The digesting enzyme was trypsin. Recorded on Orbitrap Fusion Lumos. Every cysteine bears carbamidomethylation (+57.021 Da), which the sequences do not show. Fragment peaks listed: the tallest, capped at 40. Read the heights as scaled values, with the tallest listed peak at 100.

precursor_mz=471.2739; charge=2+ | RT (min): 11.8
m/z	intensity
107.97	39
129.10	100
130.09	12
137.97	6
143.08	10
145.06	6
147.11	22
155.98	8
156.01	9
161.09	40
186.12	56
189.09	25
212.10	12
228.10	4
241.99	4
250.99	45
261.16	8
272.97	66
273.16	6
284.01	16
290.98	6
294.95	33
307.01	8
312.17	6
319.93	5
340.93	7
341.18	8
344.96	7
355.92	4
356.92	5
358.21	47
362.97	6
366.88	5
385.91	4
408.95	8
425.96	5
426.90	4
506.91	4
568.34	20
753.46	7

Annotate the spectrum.
147.11 = y_1 +K; 261.16 = y_2 +N; 358.21 = y_3 +P; 568.34 = y_5 +PL; 753.46 = y_7 +GK; 189.09 = b_2 +TS; 129.10 = y_1-H2O; 130.09 = y_1-NH3; 341.18 = y_3-NH3; 228.10 = b_3-H2O; 161.09 = a_2; 273.16 = SGK internal

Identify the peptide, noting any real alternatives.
{"TSGKPLPNK": "99%"}

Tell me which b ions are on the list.
b2.

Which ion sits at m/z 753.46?
For m/z 753.46, the assignment is y_7: the last 7 residues (GKPLPNK), charge 1+.